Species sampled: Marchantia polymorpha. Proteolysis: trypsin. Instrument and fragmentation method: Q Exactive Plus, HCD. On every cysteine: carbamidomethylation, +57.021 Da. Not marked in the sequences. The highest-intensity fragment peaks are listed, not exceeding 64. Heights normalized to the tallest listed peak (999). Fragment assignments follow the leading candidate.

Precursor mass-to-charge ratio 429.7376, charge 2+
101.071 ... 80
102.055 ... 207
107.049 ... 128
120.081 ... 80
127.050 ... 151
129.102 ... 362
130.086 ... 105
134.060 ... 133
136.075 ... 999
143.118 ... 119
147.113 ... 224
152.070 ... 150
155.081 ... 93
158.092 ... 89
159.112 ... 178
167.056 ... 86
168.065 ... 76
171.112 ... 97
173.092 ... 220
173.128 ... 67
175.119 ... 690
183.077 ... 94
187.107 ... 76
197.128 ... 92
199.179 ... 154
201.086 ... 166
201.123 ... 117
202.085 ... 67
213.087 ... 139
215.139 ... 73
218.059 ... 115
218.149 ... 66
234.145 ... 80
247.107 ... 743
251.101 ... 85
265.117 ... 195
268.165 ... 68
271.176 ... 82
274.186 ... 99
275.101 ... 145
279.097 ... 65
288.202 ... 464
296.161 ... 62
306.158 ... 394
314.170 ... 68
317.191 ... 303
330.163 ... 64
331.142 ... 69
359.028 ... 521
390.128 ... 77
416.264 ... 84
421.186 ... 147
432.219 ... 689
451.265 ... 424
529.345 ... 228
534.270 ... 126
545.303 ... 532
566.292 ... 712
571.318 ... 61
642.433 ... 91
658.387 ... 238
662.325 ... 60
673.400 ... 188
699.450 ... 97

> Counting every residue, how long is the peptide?
Its length is 8 residues.

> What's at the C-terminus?
Residue: arginine (R).

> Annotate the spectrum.
- 102.055: a1
- 158.092: y1-NH3
- 173.092: a2
- 175.119: y1
- 183.077: b2-H2O
- 201.086: b2
- 296.161: b3-H2O
- 314.170: b3
- 317.191: y3
- 432.219: y4
- 545.303: y5
- 658.387: y6

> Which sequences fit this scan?
EALLDAAR, 99%

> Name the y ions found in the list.
y1, y3, y4, y5 and y6.

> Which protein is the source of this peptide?
DUF4336 domain-containing protein (AXG93_3384s2000, A0A176WFN8), residues 306 to 313.